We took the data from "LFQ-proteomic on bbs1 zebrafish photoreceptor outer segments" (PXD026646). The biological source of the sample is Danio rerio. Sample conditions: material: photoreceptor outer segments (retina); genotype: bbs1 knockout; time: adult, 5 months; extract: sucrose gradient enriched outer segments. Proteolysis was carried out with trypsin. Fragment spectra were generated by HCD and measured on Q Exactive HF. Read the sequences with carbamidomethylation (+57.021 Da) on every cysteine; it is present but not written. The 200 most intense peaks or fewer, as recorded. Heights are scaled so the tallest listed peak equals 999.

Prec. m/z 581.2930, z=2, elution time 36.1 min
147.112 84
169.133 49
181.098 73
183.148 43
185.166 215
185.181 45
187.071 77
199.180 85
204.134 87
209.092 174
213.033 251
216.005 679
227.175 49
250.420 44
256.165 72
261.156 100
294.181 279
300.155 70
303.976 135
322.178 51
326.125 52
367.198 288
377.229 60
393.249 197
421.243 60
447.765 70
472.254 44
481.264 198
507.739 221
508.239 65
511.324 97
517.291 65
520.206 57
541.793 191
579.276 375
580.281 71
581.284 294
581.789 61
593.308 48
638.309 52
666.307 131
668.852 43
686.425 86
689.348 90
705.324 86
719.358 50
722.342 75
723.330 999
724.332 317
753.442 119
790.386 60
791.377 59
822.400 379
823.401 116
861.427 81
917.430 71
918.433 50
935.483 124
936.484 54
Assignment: EPIVGSPDYGK
Chance of being right: 99%
Alternatives: none in contention
Elemental formula: C52H80N12O18 | Bond coverage: 8 of 10 | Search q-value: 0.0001 | Protein match: Spectrin alpha chain, non-erythrocytic 1 (sptan1, A0A8M9PQF2) | Location: 910-920 | Taxon: Danio rerio | Precursor neutral mass: 1160.571 Da
Fragment ions: 147.112: y(1); 204.134: y(2); 367.198: y(3); 579.276: y(5); 666.307: y(6); 723.330: y(7); 822.400: y(8); 935.483: y(9); 705.324: y(7)-H2O; 209.092: b(2)-H2O; 322.178: b(3)-H2O; 421.243: b(4)-H2O; 580.281: y(5) M+1; 724.332: y(7) M+1; 823.401: y(8) M+1; 936.484: y(9) M+1